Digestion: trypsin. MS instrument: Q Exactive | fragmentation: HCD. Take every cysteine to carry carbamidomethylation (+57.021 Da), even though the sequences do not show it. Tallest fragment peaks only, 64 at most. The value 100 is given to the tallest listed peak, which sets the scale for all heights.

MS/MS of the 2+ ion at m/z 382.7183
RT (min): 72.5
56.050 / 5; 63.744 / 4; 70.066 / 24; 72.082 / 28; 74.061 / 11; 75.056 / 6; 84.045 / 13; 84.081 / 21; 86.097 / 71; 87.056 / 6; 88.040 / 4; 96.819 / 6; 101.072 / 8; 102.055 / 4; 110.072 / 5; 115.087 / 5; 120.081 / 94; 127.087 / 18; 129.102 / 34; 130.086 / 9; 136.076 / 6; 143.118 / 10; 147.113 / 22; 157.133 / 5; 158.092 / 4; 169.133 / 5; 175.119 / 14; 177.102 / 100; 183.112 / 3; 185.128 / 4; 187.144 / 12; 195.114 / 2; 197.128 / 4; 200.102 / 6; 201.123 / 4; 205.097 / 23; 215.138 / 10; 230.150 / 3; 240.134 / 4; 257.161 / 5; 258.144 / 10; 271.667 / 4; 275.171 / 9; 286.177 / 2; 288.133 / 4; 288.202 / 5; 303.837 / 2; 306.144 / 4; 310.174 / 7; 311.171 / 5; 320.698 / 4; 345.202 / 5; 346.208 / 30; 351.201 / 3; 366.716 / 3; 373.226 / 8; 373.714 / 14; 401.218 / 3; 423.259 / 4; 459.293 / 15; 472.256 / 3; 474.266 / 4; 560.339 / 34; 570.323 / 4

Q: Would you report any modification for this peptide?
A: No, none to report.

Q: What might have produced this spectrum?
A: {"GFTLAQK": "firm, 99%"}

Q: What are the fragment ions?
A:
177.10 a2
120.08 Imm-F
86.10 Imm-L/I
129.10 y1-H2O
560.34 y5
346.21 y3
205.10 b2
147.11 y1
84.08 Imm-K-NH3
459.29 y4
373.71 precursor-H2O²⁺
84.05 Imm-Q-NH3
187.14 int TL-CO
74.06 Imm-T
258.14 y2-NH3
215.14 int TL
130.09 y1-NH3
275.17 y2
101.07 Imm-Q
200.10 int AQ
257.16 y2-H2O
345.20 y6-H2O²⁺
157.13 int LA-CO
306.14 b3
271.67 y5-H2O²⁺
197.13 int TL-H2O
288.13 b3-H2O
185.13 int LA
472.26 b5-H2O
230.15 y4²⁺
401.22 b4-H2O
286.18 int TLA